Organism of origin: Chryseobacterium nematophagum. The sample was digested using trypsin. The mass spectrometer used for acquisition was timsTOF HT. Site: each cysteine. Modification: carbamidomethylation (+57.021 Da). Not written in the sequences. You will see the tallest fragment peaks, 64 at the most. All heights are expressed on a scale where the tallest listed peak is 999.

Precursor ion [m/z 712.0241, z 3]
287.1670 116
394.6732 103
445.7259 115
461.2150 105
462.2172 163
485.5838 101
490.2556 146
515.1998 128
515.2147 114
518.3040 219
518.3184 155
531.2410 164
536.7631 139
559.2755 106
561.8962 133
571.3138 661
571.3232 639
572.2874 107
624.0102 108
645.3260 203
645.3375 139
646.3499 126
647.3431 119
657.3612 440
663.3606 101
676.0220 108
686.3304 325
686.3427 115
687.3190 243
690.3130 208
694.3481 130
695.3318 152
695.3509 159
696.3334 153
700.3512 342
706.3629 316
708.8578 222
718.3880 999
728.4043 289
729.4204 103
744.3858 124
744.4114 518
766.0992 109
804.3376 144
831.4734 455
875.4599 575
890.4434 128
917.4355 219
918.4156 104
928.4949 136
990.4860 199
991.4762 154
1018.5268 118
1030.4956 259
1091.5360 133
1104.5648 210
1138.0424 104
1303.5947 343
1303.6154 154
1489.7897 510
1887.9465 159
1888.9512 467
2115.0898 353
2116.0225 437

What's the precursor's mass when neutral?
The value is 2133.050 Da, the product of (m/z − 1.00728) and 3.

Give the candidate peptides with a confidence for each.
AYGHNFNLLSGEIFPARLD
How sure: firm

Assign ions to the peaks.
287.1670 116 unknown
394.6732 103 unknown
445.7259 115 unknown
461.2150 105 unknown
462.2172 163 unknown
485.5838 101 unknown
490.2556 146 unknown
515.1998 128 unknown
515.2147 114 unknown
518.3040 219 unknown
518.3184 155 unknown
531.2410 164 unknown
536.7631 139 unknown
559.2755 106 b10^2
561.8962 133 unknown
571.3138 661 unknown
571.3232 639 y5
572.2874 107 unknown
624.0102 108 unknown
645.3260 203 unknown
645.3375 139 unknown
646.3499 126 unknown
647.3431 119 unknown
657.3612 440 y12-NH3^2
663.3606 101 unknown
676.0220 108 unknown
686.3304 325 unknown
686.3427 115 unknown
687.3190 243 unknown
690.3130 208 b6
694.3481 130 unknown
695.3318 152 unknown
695.3509 159 unknown
696.3334 153 unknown
700.3512 342 unknown
706.3629 316 precursor-NH3^3
708.8578 222 b13^2
718.3880 999 y6
728.4043 289 unknown
729.4204 103 unknown
744.3858 124 unknown
744.4114 518 unknown
766.0992 109 unknown
804.3376 144 b7
831.4734 455 y7
875.4599 575 unknown
890.4434 128 unknown
917.4355 219 b8
918.4156 104 unknown
928.4949 136 unknown
990.4860 199 unknown
991.4762 154 unknown
1018.5268 118 unknown
1030.4956 259 b9
1091.5360 133 unknown
1104.5648 210 y10
1138.0424 104 unknown
1303.5947 343 unknown
1303.6154 154 b12
1489.7897 510 unknown
1887.9465 159 b17
1888.9512 467 unknown
2115.0898 353 unknown
2116.0225 437 unknown